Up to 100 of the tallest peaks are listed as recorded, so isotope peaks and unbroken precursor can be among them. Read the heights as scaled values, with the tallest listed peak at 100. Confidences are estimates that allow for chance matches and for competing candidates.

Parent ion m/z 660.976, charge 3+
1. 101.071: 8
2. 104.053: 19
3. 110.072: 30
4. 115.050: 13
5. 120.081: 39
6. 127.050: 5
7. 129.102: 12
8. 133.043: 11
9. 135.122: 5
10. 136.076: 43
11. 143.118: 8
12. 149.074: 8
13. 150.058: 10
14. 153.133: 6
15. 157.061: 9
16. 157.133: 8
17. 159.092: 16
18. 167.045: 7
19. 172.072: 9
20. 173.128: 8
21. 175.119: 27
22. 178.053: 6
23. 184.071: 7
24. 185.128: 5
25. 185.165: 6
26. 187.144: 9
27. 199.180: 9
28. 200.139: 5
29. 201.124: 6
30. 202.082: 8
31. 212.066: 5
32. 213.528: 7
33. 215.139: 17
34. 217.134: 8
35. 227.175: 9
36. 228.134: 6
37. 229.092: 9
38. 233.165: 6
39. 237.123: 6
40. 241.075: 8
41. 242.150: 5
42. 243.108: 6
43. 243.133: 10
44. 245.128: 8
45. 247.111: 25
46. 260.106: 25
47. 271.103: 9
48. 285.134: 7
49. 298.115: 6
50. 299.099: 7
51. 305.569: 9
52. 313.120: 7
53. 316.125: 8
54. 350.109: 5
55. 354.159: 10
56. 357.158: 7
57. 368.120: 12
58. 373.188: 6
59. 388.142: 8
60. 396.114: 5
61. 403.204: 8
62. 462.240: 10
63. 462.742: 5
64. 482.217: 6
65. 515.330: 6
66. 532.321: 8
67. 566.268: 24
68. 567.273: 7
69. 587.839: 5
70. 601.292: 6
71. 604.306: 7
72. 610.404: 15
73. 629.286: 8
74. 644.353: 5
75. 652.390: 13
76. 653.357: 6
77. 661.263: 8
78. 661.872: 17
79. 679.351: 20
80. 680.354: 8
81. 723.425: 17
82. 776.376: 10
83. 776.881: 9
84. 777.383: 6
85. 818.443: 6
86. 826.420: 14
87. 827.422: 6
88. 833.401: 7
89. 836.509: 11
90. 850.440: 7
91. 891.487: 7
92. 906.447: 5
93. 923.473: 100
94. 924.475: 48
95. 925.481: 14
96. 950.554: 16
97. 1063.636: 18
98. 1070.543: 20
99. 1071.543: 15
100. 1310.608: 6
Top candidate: GGNSNGALCHFPFLYNNR
P(correct): 99%
Calculated mass: 1979.9061 Da | Intensity explained: 54% | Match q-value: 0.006 | Taxon: Mus musculus | Order taken from the database: G6-L8
Fragment ions: immonium H at 110.072; b2+ at 115.050; immonium F at 120.081; immonium Y at 136.076; int. AL-CO at 157.133; int. GN at 172.072; y1+ at 175.119; int. NS-H2O at 184.071; int. AL at 185.128; int. NS at 202.082; b3-NH3+ at 212.066; int. FP-CO at 217.134; b3+ at 229.092; int. CH at 241.075; int. GAL at 242.150; int. NGA at 243.108; int. FP at 245.128; int. HF at 285.134; b4-H2O+ at 298.115; b4-NH3+ at 299.099; b4+ at 316.125; int. LCH at 354.159; int. CHF at 388.142; y3+ at 403.204; y7++ at 462.240; y7++ iso1 at 462.742; y4+ at 566.268; y4+ iso1 at 567.273; y9++ at 604.306; y5+ at 679.351; y5+ iso1 at 680.354; y13++ at 776.376; y13++ iso1 at 776.881; y13++ iso2 at 777.383; y6+ at 826.420; y6+ iso1 at 827.422; y14++ at 833.401; y7-NH3+ at 906.447; y7+ at 923.473; y7+ iso1 at 924.475; y7+ iso2 at 925.481; y8+ at 1070.543; y8+ iso1 at 1071.543; y10+ at 1310.608

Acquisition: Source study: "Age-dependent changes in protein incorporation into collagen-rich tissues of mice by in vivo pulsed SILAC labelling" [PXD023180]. Species: Mus musculus. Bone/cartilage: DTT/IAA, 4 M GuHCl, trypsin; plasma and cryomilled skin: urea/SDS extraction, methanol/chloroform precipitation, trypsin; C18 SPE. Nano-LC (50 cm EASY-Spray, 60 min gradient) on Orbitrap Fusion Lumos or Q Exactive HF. Recorded for this sample: treatment: pulsed SILAC heavy lysine diet. Cleavage enzyme: trypsin. Fragmentation | HCD.